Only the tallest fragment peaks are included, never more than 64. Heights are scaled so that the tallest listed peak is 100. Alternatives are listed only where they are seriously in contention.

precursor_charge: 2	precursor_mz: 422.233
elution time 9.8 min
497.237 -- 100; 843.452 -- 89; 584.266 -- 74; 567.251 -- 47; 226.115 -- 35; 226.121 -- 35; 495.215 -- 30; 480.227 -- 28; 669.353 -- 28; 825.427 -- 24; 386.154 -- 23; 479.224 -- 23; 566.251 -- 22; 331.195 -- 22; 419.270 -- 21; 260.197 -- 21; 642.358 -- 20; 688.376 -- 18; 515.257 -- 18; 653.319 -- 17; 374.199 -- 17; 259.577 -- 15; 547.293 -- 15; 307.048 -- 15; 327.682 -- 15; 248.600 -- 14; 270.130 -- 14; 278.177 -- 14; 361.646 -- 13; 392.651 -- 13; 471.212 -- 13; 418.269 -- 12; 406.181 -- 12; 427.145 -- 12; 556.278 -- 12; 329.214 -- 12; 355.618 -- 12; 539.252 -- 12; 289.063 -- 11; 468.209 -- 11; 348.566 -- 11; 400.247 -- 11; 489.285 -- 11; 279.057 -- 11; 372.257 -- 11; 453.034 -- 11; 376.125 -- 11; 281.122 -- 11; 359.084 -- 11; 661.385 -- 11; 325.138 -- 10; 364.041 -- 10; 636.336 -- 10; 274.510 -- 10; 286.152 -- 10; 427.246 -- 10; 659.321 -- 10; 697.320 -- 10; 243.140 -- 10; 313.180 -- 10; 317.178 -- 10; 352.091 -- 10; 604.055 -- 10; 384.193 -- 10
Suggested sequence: no peptide assigned
Precursor neutral mass: 842.451 Da

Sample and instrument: The sample material stems from Caulobacter vibrioides NA1000. Experimental condition: strain: NA1000; material: whole cells. The digestion used trypsin. Analysis was carried out on timsTOF Pro.